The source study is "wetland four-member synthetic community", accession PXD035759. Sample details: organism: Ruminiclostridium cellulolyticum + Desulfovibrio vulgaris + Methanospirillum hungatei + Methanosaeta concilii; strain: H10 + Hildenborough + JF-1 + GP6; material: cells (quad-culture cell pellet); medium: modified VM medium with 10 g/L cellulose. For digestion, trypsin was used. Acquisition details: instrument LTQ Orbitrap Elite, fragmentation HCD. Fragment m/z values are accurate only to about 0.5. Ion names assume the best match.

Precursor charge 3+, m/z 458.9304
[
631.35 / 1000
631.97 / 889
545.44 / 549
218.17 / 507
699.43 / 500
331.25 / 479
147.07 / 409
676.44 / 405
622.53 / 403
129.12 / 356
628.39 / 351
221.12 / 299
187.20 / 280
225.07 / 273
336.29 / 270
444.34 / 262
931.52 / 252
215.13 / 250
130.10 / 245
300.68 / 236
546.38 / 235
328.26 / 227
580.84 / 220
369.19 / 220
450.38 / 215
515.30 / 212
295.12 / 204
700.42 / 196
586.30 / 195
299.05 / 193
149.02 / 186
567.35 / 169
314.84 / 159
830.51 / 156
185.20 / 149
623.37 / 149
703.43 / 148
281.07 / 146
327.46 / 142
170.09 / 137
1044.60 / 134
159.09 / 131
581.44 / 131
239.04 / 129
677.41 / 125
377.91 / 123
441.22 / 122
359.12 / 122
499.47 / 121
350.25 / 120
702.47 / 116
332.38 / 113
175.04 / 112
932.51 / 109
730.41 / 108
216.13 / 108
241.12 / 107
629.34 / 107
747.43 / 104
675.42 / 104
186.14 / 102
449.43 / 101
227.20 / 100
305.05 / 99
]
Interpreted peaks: y1 147.07, y2 218.17, y3 331.25, y4 444.34, y5 545.44, y6 676.44, y7 747.43, y10 2+ 580.84, y11 2+ 631.35, b2 215.13, b4 499.47, b5 628.39, b5 2+ 314.84, b6 699.43, b6 2+ 350.25, b7 830.51, b8 931.52, b9 1044.60, y1-H2O 129.12, y7-NH3 730.41, y11-H2O 2+ 622.53, a2 187.20, y5 isotope 546.38, b5 isotope 629.34, y6 isotope 677.41, b6 isotope 700.42, b8 isotope 932.51
Best hit: ITRQEAMTIIAK (high, 99%)
Chemical formula: C59H107N17O18S | Precursor error: -0.5 ppm | Explained intensity: 54% | Bonds covered: 10 of 11 | From protein: Beta-xylanase (Ccel_2320, B8I5C0) | Residues: 964-975 | Organism: Ruminiclostridium cellulolyticum | Residues the ladder does not order: R3-Q4